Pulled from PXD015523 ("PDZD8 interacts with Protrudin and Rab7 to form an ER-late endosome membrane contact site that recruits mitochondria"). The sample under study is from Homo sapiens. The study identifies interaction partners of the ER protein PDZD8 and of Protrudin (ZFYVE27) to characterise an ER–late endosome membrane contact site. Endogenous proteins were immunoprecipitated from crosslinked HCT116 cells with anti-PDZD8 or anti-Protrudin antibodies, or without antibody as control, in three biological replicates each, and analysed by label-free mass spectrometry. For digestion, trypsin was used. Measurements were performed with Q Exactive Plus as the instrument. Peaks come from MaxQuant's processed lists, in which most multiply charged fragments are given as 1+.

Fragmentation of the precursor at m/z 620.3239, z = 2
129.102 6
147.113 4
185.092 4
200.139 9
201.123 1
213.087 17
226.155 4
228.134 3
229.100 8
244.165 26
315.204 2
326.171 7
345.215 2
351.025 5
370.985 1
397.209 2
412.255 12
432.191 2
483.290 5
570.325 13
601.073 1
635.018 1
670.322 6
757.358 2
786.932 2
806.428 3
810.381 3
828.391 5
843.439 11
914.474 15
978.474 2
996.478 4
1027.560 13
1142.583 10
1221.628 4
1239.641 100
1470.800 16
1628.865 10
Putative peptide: MPEPSKSAPAPK
Probability correct: 95%
Formula: C54H90N14O17S
Theoretical neutral mass: 1238.6329 Da
Mass error: +0.3 ppm
Matched intensity: 59%
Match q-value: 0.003
Residues the ladder does not order: M1-P2, E3-K6
Ion assignments: 129.102: y1-H2O, 147.113: y1, 226.155: y2-H2O, 229.100: b2, 244.165: y2, 315.204: y3, 412.255: y4, 483.290: y5, 570.325: y6, 670.322: b6, 757.358: b7, 810.381: b8-H2O, 828.391: b8, 978.474: b10-H2O, 996.478: b10, 1239.641: precursor